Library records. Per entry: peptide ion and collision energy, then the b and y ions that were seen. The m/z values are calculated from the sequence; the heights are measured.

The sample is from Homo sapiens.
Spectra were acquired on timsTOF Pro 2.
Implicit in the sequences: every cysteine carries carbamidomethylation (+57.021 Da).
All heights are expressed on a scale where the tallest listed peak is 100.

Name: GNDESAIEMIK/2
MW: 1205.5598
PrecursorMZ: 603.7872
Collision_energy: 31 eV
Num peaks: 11
287.10 51 b(3)
391.24 32 y(3)
416.14 44 b(4)
520.28 35 y(4)
574.21 33 b(6)
633.36 33 y(5)
687.29 20 b(7)
704.40 72 y(6)
791.43 100 y(7)
920.48 53 y(8)
1035.50 52 y(9)

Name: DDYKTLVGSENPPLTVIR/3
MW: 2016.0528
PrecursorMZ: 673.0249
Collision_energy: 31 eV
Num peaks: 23
288.20 20 y(2)
349.73 71 y(6)^2+
387.27 62 y(3)
398.26 88 y(7)^2+
418.21 89 b(7)^2+
455.28 53 y(8)^2+
488.32 30 y(4)
490.24 60 b(9)^2+
522.22 37 b(4)
554.76 50 b(10)^2+
563.32 77 y(10)^2+
601.40 65 y(5)
611.78 46 b(11)^2+
623.27 52 b(5)
698.46 96 y(6)
736.35 59 b(6)
795.51 100 y(7)
835.42 55 b(7)
892.44 31 b(8)
909.55 36 y(8)
979.47 40 b(9)
1108.52 21 b(10)
1222.56 40 b(11)

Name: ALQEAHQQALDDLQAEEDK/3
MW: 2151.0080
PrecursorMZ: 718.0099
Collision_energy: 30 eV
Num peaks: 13
442.23 83 b(4)
489.24 69 b(9)^2+
591.26 84 y(5)
650.33 49 b(6)
719.32 48 y(6)
778.38 40 b(7)
781.38 56 b(14)^2+
832.40 41 y(7)
920.42 100 y(16)^2+
947.43 77 y(8)
984.45 74 y(17)^2+
1062.46 66 y(9)
1175.54 12 y(10)

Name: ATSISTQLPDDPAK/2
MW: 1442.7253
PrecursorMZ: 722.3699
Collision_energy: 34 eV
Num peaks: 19
218.15 14 y(2)
260.12 15 b(3)
315.20 34 y(3)
373.21 12 b(4)
430.23 21 y(4)
460.24 9 b(5)
545.26 14 y(5)
561.29 7 b(6)
642.31 100 y(6)
689.35 27 b(7)
755.39 30 y(7)
802.43 20 b(8)
883.45 30 y(8)
984.50 10 y(9)
1071.53 56 y(10)
1129.54 13 b(11)
1184.62 7 y(11)
1271.65 2 y(12)
1297.63 8 b(13)

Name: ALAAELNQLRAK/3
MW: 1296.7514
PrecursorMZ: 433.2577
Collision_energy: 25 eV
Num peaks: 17
365.22 44 y(6)^2+
374.25 27 y(3)
421.76 36 y(7)^2+
456.25 27 b(5)
486.29 18 y(8)^2+
487.34 41 y(4)
521.80 26 y(9)^2+
540.81 27 b(10)^2+
557.32 100 y(10)^2+
613.86 38 y(11)^2+
615.39 15 y(5)
683.37 8 b(7)
729.44 51 y(6)
842.52 52 y(7)
924.51 9 b(9)
971.56 18 y(8)
1042.60 11 y(9)